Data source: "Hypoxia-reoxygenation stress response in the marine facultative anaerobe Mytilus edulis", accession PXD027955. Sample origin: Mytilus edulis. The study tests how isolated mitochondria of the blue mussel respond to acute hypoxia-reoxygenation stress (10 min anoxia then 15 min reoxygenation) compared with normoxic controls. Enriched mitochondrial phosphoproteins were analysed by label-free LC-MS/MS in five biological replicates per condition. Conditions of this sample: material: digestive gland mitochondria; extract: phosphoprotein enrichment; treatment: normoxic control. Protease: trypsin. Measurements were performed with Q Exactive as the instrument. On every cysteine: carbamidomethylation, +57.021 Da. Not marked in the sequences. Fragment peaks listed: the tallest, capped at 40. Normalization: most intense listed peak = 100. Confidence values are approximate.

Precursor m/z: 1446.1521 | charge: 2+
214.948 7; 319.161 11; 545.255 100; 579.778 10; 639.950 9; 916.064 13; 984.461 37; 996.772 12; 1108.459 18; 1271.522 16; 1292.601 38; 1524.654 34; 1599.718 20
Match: DYLTDFSEHYASLGPPNPDNLPEDGK
How sure: low
Fragment ions:
214.948 7 unknown; 319.161 11 y3; 545.255 100 y5; 579.778 10 unknown; 639.950 9 unknown; 916.064 13 unknown; 984.461 37 y9; 996.772 12 unknown; 1108.459 18 b9; 1271.522 16 b10; 1292.601 38 y12; 1524.654 34 b13-H2O; 1599.718 20 b14